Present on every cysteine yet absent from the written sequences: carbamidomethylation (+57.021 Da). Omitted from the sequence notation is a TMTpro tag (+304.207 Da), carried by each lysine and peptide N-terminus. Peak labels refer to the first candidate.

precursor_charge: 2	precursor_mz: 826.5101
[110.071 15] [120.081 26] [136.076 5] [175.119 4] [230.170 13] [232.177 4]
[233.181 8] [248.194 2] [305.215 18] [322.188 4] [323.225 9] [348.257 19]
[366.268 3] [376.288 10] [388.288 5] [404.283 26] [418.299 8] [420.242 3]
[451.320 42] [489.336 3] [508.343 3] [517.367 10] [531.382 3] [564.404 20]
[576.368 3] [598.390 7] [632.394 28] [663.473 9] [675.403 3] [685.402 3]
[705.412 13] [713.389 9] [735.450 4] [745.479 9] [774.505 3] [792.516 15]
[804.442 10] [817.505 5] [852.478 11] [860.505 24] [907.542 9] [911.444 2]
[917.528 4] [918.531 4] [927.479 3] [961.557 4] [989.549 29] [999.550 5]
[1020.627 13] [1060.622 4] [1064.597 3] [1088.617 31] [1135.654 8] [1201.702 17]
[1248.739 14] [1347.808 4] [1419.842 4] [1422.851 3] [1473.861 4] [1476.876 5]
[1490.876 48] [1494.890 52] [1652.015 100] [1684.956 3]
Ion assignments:
y1+: 451.320
y2+: 564.404
y3+: 663.473
y4+: 792.516
y5+: 907.542
y6+: 1020.627
y7+: 1135.654
y8+: 1248.739
b1+: 404.283
b2+: 517.367
b3+: 632.394
b4+: 745.479
b5+: 860.505
b6+: 989.549
b7+: 1088.617
b8+: 1201.702
y4-H2O+: 774.505
a1+: 376.288
a6+: 961.557
a7+: 1060.622
p-H2O++: 817.505
p+: 1652.015
whole tag: 305.215
Peptide call: VLDLDEVIK
Confidence: 99%
Could also be: none
Modified residues: only the fixed ones
Calculated mass: 1651.0053 Da
Mass error: +0.2 ppm
Share of listed intensity explained: 57%
Cleavages seen: 8 of 8
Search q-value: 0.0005
Protein match: Aldehyde dehydrogenase X, mitochondrial (Aldh1b1, Q66HF8)
Protein positions: 138-146
Observed mass: 1651.006 Da
Specificity: one end was not made by the enzyme
Order taken from the database: none

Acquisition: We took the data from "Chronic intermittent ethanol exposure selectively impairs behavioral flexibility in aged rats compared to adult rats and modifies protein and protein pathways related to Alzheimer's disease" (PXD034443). Sampled organism(s): Rattus norvegicus. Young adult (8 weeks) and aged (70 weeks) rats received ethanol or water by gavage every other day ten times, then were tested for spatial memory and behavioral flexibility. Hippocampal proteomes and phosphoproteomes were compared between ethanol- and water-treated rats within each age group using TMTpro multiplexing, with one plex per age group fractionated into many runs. The proteins underwent trypsin digestion. Note that the instrument was Q Exactive HF.